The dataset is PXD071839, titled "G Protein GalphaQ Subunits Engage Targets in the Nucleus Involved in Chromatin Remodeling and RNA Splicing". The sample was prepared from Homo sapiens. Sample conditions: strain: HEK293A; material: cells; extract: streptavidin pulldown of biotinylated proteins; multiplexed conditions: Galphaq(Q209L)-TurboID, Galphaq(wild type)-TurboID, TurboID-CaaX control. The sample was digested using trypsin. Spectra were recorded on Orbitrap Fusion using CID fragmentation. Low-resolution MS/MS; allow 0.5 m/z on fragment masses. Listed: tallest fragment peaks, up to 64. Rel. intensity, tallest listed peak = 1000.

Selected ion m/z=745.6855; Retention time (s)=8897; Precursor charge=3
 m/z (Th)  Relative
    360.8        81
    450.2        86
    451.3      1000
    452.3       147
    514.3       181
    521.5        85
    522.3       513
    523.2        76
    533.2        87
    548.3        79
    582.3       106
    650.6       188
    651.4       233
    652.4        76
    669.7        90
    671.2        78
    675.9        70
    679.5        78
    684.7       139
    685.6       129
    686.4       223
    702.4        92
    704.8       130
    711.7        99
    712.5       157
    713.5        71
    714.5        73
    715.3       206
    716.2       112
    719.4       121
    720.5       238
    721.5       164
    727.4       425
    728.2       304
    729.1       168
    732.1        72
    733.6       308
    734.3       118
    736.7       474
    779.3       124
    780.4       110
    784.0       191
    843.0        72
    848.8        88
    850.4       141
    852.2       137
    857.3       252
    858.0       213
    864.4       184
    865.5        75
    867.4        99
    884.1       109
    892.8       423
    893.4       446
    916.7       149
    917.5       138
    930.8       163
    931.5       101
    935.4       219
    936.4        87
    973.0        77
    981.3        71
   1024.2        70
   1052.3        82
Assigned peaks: 451.3 -> y(1) | 452.3 -> y(1) 13C | 522.3 -> y(2) | 523.2 -> y(2) 13C | 533.2 -> b(4) | 548.3 -> b(9)^2+ | 651.4 -> y(3) | 652.4 -> y(3) 13C | 675.9 -> b(11)-18^2+ | 686.4 -> y(9)^2+ | 715.3 -> b(6)-18 | 716.2 -> b(6)-18 13C | 719.4 -> b(12)-18^2+ | 780.4 -> y(4) | 784.0 -> b(13)-18^2+ | 843.0 -> y(12)-18^2+ | 852.2 -> y(12)^2+ | 857.3 -> b(14)^2+ | 864.4 -> b(7) | 865.5 -> b(7) 13C | 867.4 -> y(5) | 884.1 -> b(15)-18^2+ | 892.8 -> b(15)^2+ | 916.7 -> y(13)^2+ | 935.4 -> b(8) | 936.4 -> b(8) 13C | 973.0 -> y(14)^2+
Assignment: [Acetyl]-M[Oxidation]TLESIMAC[Carbamidomethyl]C[Carbamidomethyl]LSEEAK[TMTpro] (confidence 0.99)
PTMs: acetylation on the N-terminus, oxidation on M1, carbamidomethylation on C9, carbamidomethylation on C10 and a TMTpro tag on K16 | Formula: C85[13C]7H156N20[15N]2O33S4 | Precursor error: +3.7 ppm | Explained intensity: 47% | Bond coverage: 11 of 15 | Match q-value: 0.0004 | Organism: Homo sapiens | Measured neutral mass: 2234.035 Da